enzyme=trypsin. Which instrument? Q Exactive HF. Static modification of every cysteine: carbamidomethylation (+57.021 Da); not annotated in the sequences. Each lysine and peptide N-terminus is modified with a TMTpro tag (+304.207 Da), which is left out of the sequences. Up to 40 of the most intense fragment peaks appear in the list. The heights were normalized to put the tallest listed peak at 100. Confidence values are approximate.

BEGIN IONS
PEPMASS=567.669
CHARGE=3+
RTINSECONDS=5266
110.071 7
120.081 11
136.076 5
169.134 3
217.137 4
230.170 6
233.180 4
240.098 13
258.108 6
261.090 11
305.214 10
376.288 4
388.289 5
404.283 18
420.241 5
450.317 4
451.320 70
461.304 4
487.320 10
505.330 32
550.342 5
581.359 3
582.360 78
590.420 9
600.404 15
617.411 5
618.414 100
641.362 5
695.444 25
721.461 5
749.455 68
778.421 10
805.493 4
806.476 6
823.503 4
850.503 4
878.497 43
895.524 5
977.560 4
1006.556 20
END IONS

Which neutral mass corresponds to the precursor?
With 1.00728 as the proton mass, (m/z − 1.00728) × 3 = 1699.985 Da.

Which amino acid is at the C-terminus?
K, that is, lysine.

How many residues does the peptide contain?
Number of residues: 9.

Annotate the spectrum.
  240.098 EQ-H2O internal
  258.108 EQ internal
  261.090 ME internal
  305.214 cleaved tag
  376.288 a1
  404.283 b1
  451.320 y1
  487.320 b2-H2O
  505.330 b2
  582.360 y2
  590.420 a3
  600.404 b3-H2O
  618.414 b3
  695.444 y3
  721.461 a4
  749.455 b4
  805.493 y4-H2O
  806.476 y4-NH3
  823.503 y4
  850.503 a5
  878.497 b5
  1006.556 b6

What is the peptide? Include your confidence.
#1 VTLMEQLMK: almost certain, 99%

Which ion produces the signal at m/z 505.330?
m/z 505.330 represents b2, namely the first 2 residues (VT), charge 1+.

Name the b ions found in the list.
b1, b2, b3, b4, b5 and b6.

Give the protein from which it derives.
RCG40012, isoform CRA_a (Pgm2l1, A6I6M0), residues 468 to 476 (shared; other genes: 1).